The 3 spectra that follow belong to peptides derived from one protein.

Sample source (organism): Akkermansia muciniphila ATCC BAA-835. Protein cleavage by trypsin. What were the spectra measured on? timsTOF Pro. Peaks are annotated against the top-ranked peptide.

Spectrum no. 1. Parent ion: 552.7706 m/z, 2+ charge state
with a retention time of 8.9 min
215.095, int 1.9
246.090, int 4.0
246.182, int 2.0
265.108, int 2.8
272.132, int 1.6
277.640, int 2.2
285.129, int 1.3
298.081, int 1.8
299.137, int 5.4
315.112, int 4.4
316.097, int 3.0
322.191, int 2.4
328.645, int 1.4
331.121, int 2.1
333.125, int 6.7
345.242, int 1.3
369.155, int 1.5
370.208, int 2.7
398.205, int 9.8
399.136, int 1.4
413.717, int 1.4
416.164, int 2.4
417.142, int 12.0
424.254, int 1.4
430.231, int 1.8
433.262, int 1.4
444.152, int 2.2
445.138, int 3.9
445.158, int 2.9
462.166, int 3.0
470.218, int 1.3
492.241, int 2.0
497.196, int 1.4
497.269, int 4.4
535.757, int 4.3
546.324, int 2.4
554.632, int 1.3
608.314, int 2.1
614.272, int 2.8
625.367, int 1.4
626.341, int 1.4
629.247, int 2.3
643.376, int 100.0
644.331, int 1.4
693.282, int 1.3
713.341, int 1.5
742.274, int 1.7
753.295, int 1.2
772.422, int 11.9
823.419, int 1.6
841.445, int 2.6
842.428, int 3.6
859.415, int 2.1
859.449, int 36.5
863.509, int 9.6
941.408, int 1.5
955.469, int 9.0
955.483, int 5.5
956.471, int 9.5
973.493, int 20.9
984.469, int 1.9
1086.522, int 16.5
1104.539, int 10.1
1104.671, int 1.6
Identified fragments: 246.090 b2, 246.182 y2, 299.137 internal PSN, 315.112 b3-18, 316.097 b3-17, 322.191 y6(2+), 333.125 b3, 398.205 internal PSNV, 430.231 y8(2+), 444.152 b4-18, 445.138 b4-17, 462.166 b4, 497.269 internal PSNVV, 546.324 y5, 625.367 y6-18, 643.376 y6, 742.274 b7-18, 772.422 y7, 841.445 y8-18, 842.428 y8-17, 859.449 y8, 941.408 b9-17, 955.483 y9-18, 956.471 y9-17, 973.493 y9, 1104.539 precursor
Best candidate: MNSEPSNVVK (confidence 99%)

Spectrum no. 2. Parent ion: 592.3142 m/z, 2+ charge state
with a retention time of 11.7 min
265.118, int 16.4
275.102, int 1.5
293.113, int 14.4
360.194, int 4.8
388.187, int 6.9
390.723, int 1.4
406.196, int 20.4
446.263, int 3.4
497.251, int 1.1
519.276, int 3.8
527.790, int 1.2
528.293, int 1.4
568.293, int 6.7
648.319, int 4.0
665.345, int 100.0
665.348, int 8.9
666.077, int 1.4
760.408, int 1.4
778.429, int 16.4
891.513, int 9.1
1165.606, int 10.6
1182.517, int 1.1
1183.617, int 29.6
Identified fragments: 265.118 a2, 275.102 b2-18, 293.113 b2, 360.194 y3, 388.187 b3-18, 406.196 b3, 446.263 y8(2+), 497.251 y4, 519.276 b4, 527.790 y9(2+), 528.293 y9(2+) iso1, 568.293 y5, 648.319 y6-17, 665.348 y6, 778.429 y7, 891.513 y8, 1183.617 precursor
Best candidate: EYLLPAHQGR (confidence 99%)

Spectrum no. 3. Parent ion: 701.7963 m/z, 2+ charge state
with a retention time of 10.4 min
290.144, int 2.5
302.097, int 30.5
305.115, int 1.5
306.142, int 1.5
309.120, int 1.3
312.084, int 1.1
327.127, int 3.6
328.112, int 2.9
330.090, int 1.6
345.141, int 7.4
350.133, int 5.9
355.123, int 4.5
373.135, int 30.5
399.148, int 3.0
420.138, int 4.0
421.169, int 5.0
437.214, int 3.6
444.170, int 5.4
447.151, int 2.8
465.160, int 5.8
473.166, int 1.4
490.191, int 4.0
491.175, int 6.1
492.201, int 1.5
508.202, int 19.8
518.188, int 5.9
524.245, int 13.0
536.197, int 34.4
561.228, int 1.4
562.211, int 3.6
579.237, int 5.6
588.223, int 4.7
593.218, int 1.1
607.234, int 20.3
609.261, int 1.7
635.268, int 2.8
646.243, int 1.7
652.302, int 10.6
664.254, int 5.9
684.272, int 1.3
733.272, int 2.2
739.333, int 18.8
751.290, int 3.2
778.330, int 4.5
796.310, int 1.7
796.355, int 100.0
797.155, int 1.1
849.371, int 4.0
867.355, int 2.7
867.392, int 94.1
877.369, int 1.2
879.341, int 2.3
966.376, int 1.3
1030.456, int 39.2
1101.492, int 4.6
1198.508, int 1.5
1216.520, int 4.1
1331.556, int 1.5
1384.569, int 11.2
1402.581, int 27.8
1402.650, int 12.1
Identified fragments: 290.144 y2, 302.097 b3, 306.142 internal AYA, 345.141 a4, 350.133 internal DAY, 355.123 b4-18, 373.135 b4, 421.169 internal DAYA, 437.214 y3, 465.160 internal DDAY, 508.202 a5, 518.188 b5-18, 524.245 y4, 536.197 b5, 579.237 a6, 607.234 b6, 646.243 b7-18, 652.302 y5, 664.254 b7, 733.272 b8-18, 739.333 y6, 751.290 b8, 796.355 y7, 867.392 y8, 879.341 b9, 966.376 b10, 1030.456 y9, 1101.492 y10, 1198.508 y11-18, 1216.520 y11, 1331.556 y12, 1402.581 precursor
Best candidate: ADDAYAGSQSFDR (confidence 99%)

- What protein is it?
  Tryptophanase (Amuc_1995, B2UP35).

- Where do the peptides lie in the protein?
  MNSEPSNVVK (1-10), ADDAYAGSQSFDR (81-93), EYLLPAHQGR (105-114).

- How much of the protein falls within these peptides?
  33 out of 487 residues (7%).